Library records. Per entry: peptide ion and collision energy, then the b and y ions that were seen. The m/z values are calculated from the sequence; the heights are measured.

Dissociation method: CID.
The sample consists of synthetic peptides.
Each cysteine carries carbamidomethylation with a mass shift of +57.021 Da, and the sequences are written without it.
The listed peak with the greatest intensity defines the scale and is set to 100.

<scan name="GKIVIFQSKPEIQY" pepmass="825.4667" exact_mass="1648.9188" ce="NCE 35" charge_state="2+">
<mz_values>299.2078 310.1397 398.2762 423.2238 432.7267 437.2633 496.7560 501.3108 511.3603 549.8372 552.2664 570.2902 614.3585 626.8323 649.3192 658.4286 670.9005 676.3665 732.9085 734.9297 777.4141 786.4872 796.9560 864.4462 873.5193 992.5048 1001.6143 1098.6670 1139.5731 1227.7096 1252.6572 1340.7937 1351.7256 1464.8097</mz_values>
<intensity_values>6.0 15.0 30.0 10.0 3.0 2.0 2.0 2.0 55.0 3.0 4.0 5.0 3.0 3.0 82.0 50.0 13.0 7.0 6.0 80.0 44.0 44.0 7.0 53.0 33.0 31.0 79.0 3.0 100.0 15.0 39.0 64.0 22.0 6.0</intensity_values>
<annotation>"b3" "y2" "b4" "y3" "y7++" "b8++" "y8++" "b9++" "b5" "b10++" "y4" "y9++" "b11++" "y10++" "y5" "b6" "b12++" "y11++" "y12++" "b13++" "y6" "b7" "y13++" "y7" "b8" "y8" "b9" "b10" "y9" "b11" "y10" "b12" "y11" "y12"</annotation>
</scan>

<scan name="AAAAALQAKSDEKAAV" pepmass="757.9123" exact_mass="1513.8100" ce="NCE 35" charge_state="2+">
<mz_values>285.1557 356.1928 388.2554 398.7374 424.2296 442.2534 459.7482 469.2769 499.7669 517.2980 523.7775 580.3195 597.3355 615.8381 628.3357 651.3566 663.8542 668.3726 686.8752 699.3728 719.3570 722.3937 796.4676 847.4520 883.4996 918.4891 998.5266 1046.5476 1127.5691 1159.6317 1230.6688 1255.6641 1301.7059 1372.7430</mz_values>
<intensity_values>13.0 23.0 8.0 10.0 7.0 3.0 2.0 32.0 3.0 19.0 1.0 6.0 24.0 23.0 13.0 11.0 100.0 16.0 22.0 57.0 24.0 17.0 7.0 16.0 4.0 33.0 50.0 14.0 27.0 12.0 5.0 8.0 2.0 2.0</intensity_values>
<annotation>"b4" "b5" "y4" "b9++" "y8++" "b10++" "y9++" "b6" "b11++" "y5" "y10++" "y11++" "b7" "y12++" "b13++" "y13++" "b14++" "b8" "y14++" "b15++" "y7" "y15++" "b9" "y8" "b10" "y9" "b11" "y10" "b12" "y11" "y12" "b13" "y13" "y14"</annotation>
</scan>

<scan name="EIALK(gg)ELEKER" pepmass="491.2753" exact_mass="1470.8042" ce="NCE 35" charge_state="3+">
<mz_values>175.1190 216.6319 243.1339 281.1532 304.1616 337.6952 402.2165 427.2551 432.2565 523.2855 561.2991 579.8275 615.3461 649.3535</mz_values>
<intensity_values>2.0 2.0 2.0 1.0 1.0 6.0 22.0 2.0 2.0 100.0 2.0 25.0 38.0 1.0</intensity_values>
<annotation>"y1" "y3++" "b2" "y4++" "y2" "y5++" "y6++" "b4" "y3" "y7++" "y4" "y8++" "y9++" "b10++"</annotation>
</scan>

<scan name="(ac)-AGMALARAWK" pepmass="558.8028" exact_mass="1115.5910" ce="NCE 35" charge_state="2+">
<mz_values>171.0764 302.1169 316.1874 333.1921 357.1918 372.7294 373.1540 392.7104 404.2292 408.2480 473.7682 485.7500 486.2381 502.2789 631.3674 713.3763 744.4515 784.4134 815.4886 946.5291 970.4927 1003.5506</mz_values>
<intensity_values>4.0 40.0 4.0 11.0 4.0 11.0 49.0 1.0 14.0 20.0 100.0 9.0 19.0 71.0 57.0 15.0 54.0 39.0 62.0 8.0 42.0 3.0</intensity_values>
<annotation>"b2" "b3" "y5++" "y2" "b7++" "y6++" "b4" "b8++" "y3" "y7++" "y8++" "b9++" "b5" "y9++" "y5" "b7" "y6" "b8" "y7" "y8" "b9" "y9"</annotation>
</scan>

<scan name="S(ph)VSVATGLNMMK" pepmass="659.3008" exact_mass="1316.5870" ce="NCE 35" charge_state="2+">
<mz_values>267.0740 278.1533 354.1061 397.6986 409.1938 433.2172 453.1745 482.7513 523.2367 524.2116 526.2674 575.8016 625.2593 636.3207 682.2808 693.3422 794.3899 795.3648 865.4270 909.4077 964.4954 1040.4482 1051.5275 1171.4888</mz_values>
<intensity_values>18.0 6.0 14.0 1.0 11.0 1.0 11.0 5.0 42.0 42.0 15.0 7.0 8.0 25.0 2.0 44.0 55.0 21.0 100.0 4.0 26.0 3.0 30.0 9.0</intensity_values>
<annotation>"b2" "y2" "b3" "y7++" "y3" "y8++" "b4" "y9++" "y4" "b5" "y10++" "y11++" "b6" "y5" "b7" "y6" "y7" "b8" "y8" "b9" "y9" "b10" "y10" "b11"</annotation>
</scan>

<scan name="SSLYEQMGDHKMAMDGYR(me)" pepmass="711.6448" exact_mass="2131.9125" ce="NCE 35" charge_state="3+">
<mz_values>288.1554 409.2194 451.2187 493.2333 524.2463 561.7628 580.2613 619.2762 638.7850 647.7870 655.2868 704.3052 726.3239 739.8238 777.3365 805.3440 839.3604 841.8578 857.3644 862.8575 891.3682 896.3818 923.3895 972.8999 979.9315 985.4594 1011.4088 1023.4475 1122.5183 1148.4677</mz_values>
<intensity_values>6.0 17.0 3.0 10.0 6.0 19.0 3.0 7.0 9.0 30.0 14.0 8.0 16.0 6.0 19.0 4.0 5.0 44.0 22.0 22.0 5.0 5.0 100.0 2.0 29.0 3.0 5.0 4.0 5.0 3.0</intensity_values>
<annotation>"b3" "y3" "b4" "y8++" "y4" "y9++" "b5" "y10++" "b11++" "y11++" "y5" "b12++" "y6" "b13++" "y13++" "b14++" "b7" "y14++" "y7" "b15++" "b16++" "b8" "y15++" "b17++" "y16++" "y8" "b9" "y17++" "y9" "b10"</annotation>
</scan>

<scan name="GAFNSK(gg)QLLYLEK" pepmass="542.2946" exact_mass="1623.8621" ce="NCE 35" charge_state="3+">
<mz_values>276.1343 276.6550 333.1971 360.1772 389.2395 390.1772 424.2065 453.7684 477.2092 480.7485 552.3028 574.8373 618.3533 618.8222 665.3868 675.3643 719.3471 748.9090 778.4709 847.4057 906.5295 960.4897 1073.5739</mz_values>
<intensity_values>10.0 3.0 8.0 11.0 26.0 11.0 20.0 13.0 6.0 38.0 81.0 8.0 18.0 19.0 78.0 56.0 14.0 100.0 50.0 10.0 21.0 5.0 1.0</intensity_values>
<annotation>"b3" "y4++" "y5++" "b6++" "y3" "b4" "b7++" "y7++" "b5" "b8++" "y4" "y8++" "y9++" "b10++" "y5" "b11++" "b6" "y11++" "y6" "b7" "y7" "b8" "b9"</annotation>
</scan>

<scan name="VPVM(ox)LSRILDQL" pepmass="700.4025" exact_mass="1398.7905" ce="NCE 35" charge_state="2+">
<mz_values>260.1605 375.1874 456.7704 488.2715 513.3124 552.8077 556.3163 570.8259 601.3555 602.3419 634.8552 643.3484 650.8683 757.4567 799.4495 844.4887 912.5335 957.5728 1025.6176 1104.6082 1140.6445 1203.6765</mz_values>
<intensity_values>1.0 4.0 2.0 3.0 1.0 2.0 2.0 10.0 100.0 3.0 22.0 9.0 10.0 2.0 3.0 3.0 8.0 2.0 15.0 1.0 6.0 2.0</intensity_values>
<annotation>"y2" "y3" "b8++" "y4" "b9++" "y9++" "b5" "b10++" "y5" "y10++" "b11++" "b6" "y11++" "y6" "b7" "y7" "b8" "y8" "b9" "y9" "b10" "y10"</annotation>
</scan>